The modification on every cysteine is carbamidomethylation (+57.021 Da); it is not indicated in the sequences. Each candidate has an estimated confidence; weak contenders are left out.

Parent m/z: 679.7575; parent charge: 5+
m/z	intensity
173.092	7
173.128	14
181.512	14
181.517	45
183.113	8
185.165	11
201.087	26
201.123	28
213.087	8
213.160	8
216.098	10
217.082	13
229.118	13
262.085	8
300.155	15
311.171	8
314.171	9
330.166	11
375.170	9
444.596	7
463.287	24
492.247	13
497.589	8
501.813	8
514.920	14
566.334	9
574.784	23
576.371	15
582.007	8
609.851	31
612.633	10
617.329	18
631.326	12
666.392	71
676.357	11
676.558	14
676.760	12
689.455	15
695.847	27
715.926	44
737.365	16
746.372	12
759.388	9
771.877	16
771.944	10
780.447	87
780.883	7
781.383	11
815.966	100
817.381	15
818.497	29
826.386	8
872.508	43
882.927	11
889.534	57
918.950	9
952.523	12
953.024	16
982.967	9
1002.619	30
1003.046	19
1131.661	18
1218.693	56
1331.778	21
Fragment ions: 815.966 -> y15++, 780.447 -> y14++, 666.392 -> y12++, 889.534 -> y8, 1218.693 -> y11, 715.926 -> y13++, 872.508 -> y16++, 609.851 -> y11++, 1002.619 -> y9, 818.497 -> y7, 201.123 -> b2, 695.847 -> b12++, 201.087 -> int. AE, 463.287 -> y4, 574.784 -> b10++, 1331.778 -> y12, 1003.046 -> y18++, 1131.661 -> y10, 737.365 -> b13-H2O++, 953.024 -> y17++ isotope, 576.371 -> y5, 300.155 -> int. AEV, 689.455 -> y6, 817.381 -> b14-H2O++, 173.128 -> a2, 676.558 -> precursor-NH3^5 isotope, 229.118 -> int. EV, 217.082 -> int. ES, 676.760 -> precursor-NH3^5 2nd isotope, 746.372 -> b13++, 952.523 -> y17++, 631.326 -> b11++, 676.357 -> precursor-NH3^5, 882.927 -> b15++, 185.165 -> int. VI-CO, 330.166 -> int. ESL, 216.098 -> int. SQ, 314.171 -> int. LAE, 982.967 -> b17++, 759.388 -> b7, 375.170 -> int. NM(ox)L, 566.334 -> y10++, 826.386 -> b14++, 501.813 -> y9++, 183.113 -> b2-H2O, 213.160 -> int. VI, 262.085 -> int. NM(ox), 311.171 -> b3-H2O, 582.007 -> y16+++, 173.092 -> int. AE-CO, 444.596 -> y12+++
Hits:
1. LSQTESLKNM(ox)LETCLAEVISEIAELLSTKK - 99%
PTMs: oxidation on M10 | Chemical formula: C145H252N36O52S2 | Error: -3.3 ppm | Explained intensity: 86% | Precursor neutral mass: 3393.751 Da

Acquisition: Origin (species): Chlamydomonas reinhardtii. Recorded for this sample: strain: CC-4422 (dhc1b-3, mt+); genotype: dhc1b-3 temperature-sensitive dynein-2 heavy chain mutant; material: cilia; treatment: 34 °C for 10 hours, in situ DSSO cross-linking; medium: Tris-acetate-phosphate (TAP); extract: DSSO cross-linked peptides, size exclusion chromatography fraction; fraction: SEC B2. The digesting enzyme was trypsin. Data were collected on Orbitrap Eclipse.